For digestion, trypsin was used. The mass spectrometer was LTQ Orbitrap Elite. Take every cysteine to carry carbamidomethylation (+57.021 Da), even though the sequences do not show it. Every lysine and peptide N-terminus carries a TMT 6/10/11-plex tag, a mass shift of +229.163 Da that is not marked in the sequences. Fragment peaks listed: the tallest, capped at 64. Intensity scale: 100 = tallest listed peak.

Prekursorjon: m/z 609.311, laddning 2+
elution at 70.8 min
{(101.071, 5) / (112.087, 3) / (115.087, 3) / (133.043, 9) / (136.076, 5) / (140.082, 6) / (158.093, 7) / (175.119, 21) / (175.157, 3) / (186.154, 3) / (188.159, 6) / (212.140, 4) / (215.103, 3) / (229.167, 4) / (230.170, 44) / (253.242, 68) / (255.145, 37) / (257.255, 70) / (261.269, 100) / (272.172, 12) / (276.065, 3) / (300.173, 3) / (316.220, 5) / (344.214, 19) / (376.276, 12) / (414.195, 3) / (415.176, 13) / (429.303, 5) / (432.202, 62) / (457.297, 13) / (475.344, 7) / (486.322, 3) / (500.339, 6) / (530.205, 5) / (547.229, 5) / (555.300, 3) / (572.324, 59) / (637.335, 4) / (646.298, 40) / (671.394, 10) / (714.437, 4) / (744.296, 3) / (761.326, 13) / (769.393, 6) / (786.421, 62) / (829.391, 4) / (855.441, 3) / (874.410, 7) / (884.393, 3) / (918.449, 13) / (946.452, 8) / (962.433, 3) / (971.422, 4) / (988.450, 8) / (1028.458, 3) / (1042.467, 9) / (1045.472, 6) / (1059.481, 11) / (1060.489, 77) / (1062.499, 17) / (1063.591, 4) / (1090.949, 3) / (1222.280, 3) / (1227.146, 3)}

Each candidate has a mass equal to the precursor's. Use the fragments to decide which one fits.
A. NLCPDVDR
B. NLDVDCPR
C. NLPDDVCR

Candidate B. b and y ions with a match: 5 for A, 13 for B and 5 for C.

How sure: 0.99
Labelled peaks:
* 112.09 = immonium R-NH3
* 133.04 = immonium C(cam)
* 158.09 = y(1)-NH3
* 175.12 = y(1)
* 215.10 = int DV
* 230.17 = tag ion
* 255.15 = y(2)-NH3
* 272.17 = y(2)
* 276.07 = int DC
* 316.22 = a(1)
* 344.21 = b(1)
* 414.20 = y(3)-H2O
* 415.18 = y(3)-NH3
* 429.30 = a(2)
* 432.20 = y(3)
* 457.30 = b(2)
* 530.21 = y(4)-NH3
* 547.23 = y(4)
* 555.30 = b(3)-NH3
* 572.32 = b(3)
* 646.30 = y(5)
* 671.39 = b(4)
* 744.30 = y(6)-NH3
* 761.33 = y(6)
* 769.39 = b(5)-NH3
* 786.42 = b(5)
* 874.41 = y(7)
* 946.45 = b(6)